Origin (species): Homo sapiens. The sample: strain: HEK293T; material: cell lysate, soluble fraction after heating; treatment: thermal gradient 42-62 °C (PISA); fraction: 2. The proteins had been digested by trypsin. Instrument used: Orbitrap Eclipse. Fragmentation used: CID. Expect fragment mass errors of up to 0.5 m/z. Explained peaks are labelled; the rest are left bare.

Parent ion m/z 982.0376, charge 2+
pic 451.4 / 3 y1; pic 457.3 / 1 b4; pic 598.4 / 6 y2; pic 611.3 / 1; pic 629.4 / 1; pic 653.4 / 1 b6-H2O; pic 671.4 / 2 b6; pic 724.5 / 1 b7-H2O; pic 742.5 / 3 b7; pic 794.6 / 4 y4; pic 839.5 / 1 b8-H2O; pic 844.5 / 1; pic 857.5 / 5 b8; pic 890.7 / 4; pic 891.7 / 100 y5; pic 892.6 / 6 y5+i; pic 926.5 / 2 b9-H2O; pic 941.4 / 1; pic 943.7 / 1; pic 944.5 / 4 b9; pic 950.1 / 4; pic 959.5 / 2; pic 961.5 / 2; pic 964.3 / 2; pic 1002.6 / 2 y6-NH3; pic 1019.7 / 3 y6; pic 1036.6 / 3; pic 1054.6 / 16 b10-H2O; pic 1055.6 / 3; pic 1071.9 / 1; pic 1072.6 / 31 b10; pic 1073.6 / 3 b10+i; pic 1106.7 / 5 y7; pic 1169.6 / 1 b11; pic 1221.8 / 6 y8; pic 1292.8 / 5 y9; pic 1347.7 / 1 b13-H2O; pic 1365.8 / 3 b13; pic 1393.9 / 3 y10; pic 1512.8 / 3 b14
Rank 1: LDLDLTADSQPPVFK(+304.21)
Conf.: 99%
PTMs: a TMTpro tag on K15
Calculated mass: 1962.0634 Da
Precursor error: -1.4 ppm
Intensity explained: 89%
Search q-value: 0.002
Stretches of unproven order: L1-D4, P12-V13